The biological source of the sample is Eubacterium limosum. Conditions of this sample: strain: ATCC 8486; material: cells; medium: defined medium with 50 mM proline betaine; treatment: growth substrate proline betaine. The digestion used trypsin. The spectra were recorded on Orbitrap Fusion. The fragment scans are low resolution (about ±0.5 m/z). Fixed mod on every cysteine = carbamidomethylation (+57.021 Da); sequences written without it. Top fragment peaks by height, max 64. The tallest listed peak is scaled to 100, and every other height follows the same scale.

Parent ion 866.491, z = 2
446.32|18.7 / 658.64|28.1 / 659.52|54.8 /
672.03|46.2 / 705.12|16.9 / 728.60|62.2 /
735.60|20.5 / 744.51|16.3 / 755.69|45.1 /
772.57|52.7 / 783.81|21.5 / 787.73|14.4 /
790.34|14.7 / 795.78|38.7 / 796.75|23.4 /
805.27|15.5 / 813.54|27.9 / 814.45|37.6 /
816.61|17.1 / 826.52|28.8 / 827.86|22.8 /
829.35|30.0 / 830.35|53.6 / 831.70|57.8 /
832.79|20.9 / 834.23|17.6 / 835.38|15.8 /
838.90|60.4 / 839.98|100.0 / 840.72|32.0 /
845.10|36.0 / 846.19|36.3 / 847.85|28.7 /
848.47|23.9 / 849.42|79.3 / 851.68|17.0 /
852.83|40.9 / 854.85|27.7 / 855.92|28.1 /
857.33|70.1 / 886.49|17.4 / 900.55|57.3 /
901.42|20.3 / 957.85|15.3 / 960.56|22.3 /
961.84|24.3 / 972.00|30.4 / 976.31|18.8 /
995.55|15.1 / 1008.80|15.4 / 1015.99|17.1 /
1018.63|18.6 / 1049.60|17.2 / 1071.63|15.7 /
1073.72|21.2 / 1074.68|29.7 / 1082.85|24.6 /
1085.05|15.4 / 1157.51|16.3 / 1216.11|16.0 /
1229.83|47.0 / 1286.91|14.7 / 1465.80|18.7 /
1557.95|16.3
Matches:
- YLIIGNSAGAIGGVTGIR | very high, 99%
Mods: none
Chemical formula: C77H130N22O23
Theoretical neutral mass: 1730.9679 Da
Matched intensity: 32%
Backbone bonds with an ion: 9 of 17
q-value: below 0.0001
Neutral mass: 1730.967 Da
Order taken from the database: Y1-L2, G5-S7, G9-A10, G12-V14, T15-I17
Fragment assignments: 446.32 (y4), 659.52 (y7), 672.03 (y15++), 728.60 (y16++), 744.51 (b7-NH3), 772.57 (y8), 814.45 (b8-H2O), 826.52 (y9-NH3), 857.33 (prec-H2O++), 900.55 (y10), 901.42 (y10 13C), 960.56 (b10), 972.00 (y11), 1073.72 (b11), 1229.83 (y14), 1286.91 (b14), 1557.95 (b17)